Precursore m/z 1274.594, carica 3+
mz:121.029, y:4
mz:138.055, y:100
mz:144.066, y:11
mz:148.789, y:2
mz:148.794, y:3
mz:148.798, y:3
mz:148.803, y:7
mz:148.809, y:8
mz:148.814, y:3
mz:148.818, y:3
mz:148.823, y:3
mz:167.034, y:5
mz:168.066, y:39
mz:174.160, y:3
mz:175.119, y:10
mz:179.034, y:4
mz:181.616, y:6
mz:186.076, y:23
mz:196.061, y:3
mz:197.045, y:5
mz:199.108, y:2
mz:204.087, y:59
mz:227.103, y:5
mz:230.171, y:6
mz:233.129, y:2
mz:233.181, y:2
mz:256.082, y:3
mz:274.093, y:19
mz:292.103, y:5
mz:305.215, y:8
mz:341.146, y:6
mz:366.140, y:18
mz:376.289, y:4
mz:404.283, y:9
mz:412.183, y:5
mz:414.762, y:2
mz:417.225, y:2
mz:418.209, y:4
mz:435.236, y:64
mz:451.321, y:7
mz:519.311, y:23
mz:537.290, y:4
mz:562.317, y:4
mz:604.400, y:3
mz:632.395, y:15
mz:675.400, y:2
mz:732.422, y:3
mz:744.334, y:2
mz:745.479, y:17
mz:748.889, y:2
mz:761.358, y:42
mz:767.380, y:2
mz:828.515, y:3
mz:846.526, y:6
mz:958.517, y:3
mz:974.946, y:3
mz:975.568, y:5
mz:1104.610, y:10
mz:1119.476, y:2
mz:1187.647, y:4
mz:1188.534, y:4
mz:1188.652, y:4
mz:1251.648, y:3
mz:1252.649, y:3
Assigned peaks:
ion	m/z
y1	175.119
y3	435.236
y6	761.358
b1	404.283
b2	519.311
b3	632.395
b4	745.479
b5	846.526
b6	975.568
b7	1104.610
b8	1251.648
y3-H2O	417.225
y3-NH3	418.209
y6-NH3	744.334
y14-H3PO4²⁺	974.946
b5-H2O	828.515
b8-CH4SO	1187.647
a1	376.289
a3	604.400
PEN internal	341.146
PENA internal	412.183
whole tag	305.215
b8-CH4SO M+1	1188.652
b8 M+1	1252.649
Interpretation: (tmtpro)-VDIITEEM(ox)PENALPS(ph)DEDDK(tmtpro)DPNDPYR, probability 99%
Monoisotopic mass: 3820.7524 Da
Source protein: AP-3 complex subunit delta-1 (Ap3d1, O54774)
Organism: Mus musculus
Precursor neutral mass: 3820.760 Da
Stretches of unproven order: P9-D21, P22-D24, P25-Y26

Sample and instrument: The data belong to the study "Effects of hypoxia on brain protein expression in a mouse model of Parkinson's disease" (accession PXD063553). Sample organism: Mus musculus. Substantia nigra lysed in urea/SDS EPPS buffer, reduced, alkylated, SP3 cleanup, Lys-C/trypsin digestion, TMTpro labelling and pooling; Fe-NTA phosphopeptide enrichment, flow-through for total proteome with basic reversed-phase fractionation; Orbitrap Fusion Lumos/Eclipse LC-MS/MS. The sample: strain: C57BL/6J; material: substantia nigra; extract: phosphopeptide enrichment (Fe-NTA); method: TMTpro multiplex, Orbitrap LC-MS/MS; mixed conditions: alpha-synuclein monomer or preformed fibril injection, normoxia (21% oxygen) or hypoxia (11% oxygen). The peptides result from digestion with trypsin. MS/MS fragmentation: HCD.